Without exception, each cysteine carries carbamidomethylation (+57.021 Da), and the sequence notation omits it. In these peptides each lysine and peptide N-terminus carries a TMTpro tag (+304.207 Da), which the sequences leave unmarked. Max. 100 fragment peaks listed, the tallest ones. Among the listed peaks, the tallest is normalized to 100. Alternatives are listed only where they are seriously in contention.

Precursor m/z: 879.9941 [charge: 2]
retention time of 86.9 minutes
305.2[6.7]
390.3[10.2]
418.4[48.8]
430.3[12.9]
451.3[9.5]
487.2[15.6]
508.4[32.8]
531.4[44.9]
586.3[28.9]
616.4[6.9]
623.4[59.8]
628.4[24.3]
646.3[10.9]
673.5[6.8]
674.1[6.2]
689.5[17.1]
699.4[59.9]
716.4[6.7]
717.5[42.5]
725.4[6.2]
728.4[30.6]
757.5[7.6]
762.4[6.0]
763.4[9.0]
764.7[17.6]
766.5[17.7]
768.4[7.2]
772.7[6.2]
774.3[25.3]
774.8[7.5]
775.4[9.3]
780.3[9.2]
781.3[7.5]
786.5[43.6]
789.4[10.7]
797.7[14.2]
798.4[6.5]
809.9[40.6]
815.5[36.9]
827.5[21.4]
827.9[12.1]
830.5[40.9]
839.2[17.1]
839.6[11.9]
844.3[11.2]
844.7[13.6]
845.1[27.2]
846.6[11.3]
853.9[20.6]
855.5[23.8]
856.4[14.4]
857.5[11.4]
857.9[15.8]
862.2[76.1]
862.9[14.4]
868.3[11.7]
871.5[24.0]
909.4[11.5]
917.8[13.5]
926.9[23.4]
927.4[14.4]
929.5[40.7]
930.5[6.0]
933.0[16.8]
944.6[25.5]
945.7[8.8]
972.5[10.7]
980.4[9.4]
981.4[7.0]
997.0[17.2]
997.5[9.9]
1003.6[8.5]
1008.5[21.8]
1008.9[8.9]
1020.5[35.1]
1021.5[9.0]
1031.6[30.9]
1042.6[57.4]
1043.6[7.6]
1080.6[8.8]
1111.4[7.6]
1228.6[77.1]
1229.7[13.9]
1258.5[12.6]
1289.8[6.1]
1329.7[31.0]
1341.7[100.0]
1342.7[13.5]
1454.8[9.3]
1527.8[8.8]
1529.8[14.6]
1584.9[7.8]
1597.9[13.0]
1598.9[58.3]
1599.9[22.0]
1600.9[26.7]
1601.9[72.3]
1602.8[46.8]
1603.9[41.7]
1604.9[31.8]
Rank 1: LLWLNSPSNPTGR 99%
Molecular formula: C73[13C]7H128N20[15N]2O22 | Calculated monoisotopic mass: 1757.9749 Da | Backbone bonds with an ion: 9 of 12 | Observed mass: 1757.974 Da | Stretches of unproven order: P7-N9, P10-T11
Ions assigned: y12 = 1341.7, y11 = 1228.6, b3-H2O = 699.4, y10 = 1042.6, b1 = 418.4, b2 = 531.4, b3 = 717.5, b4 = 830.5, y9 = 929.5, y8 = 815.5, b9 = 1329.7, b6 = 1031.6, y7 = 728.4, b5 = 944.6, a3 = 689.5, y11 isotope = 1229.7, y12 isotope = 1342.7, y4 = 430.3, a1 = 390.3, b5 isotope = 945.7, b11 = 1527.8, b12 = 1584.9, y10 isotope = 1043.6, y8-NH3 = 798.4, y9 isotope = 930.5

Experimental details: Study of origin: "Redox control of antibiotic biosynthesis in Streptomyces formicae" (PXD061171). Sample: Streptomyces formicae. Experimental condition: material: whole-cell biomass; medium: SFM agar; time: 5 days growth. Digestion enzyme: trypsin. MS instrument: Orbitrap Eclipse | fragmentation: CID. Fragment tolerance: 0.5 m/z.